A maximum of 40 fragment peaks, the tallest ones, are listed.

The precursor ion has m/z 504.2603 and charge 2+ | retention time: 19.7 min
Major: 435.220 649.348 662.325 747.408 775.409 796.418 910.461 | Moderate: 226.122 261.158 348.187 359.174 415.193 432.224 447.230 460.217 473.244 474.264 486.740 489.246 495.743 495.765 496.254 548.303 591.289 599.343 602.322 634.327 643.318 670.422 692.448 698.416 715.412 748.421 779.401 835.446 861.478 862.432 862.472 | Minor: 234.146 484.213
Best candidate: PNFTLSSNK
Probability: 99%
Theoretical neutral mass: 1006.5084 Da | Matched intensity: 38% | Bond coverage: 7 of 8 | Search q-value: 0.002 | Measured neutral mass: 1006.506 Da
Explained peaks: 261.158: y2 | 348.187: y3 | 359.174: b3 | 432.224: a4 | 435.220: y4 | 460.217: b4 | 495.743: precursor-NH3²⁺ | 548.303: y5 | 649.348: y6 | 796.418: y7 | 910.461: y8

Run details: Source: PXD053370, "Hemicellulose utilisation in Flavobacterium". This one is from Flavobacterium sp. F52. The sample: strain: DSM2064 (UW101); material: whole cells; medium: minimal A medium with xyloglucan. The peptides come from proteins digested with trypsin. The mass spectrometer was Orbitrap Fusion.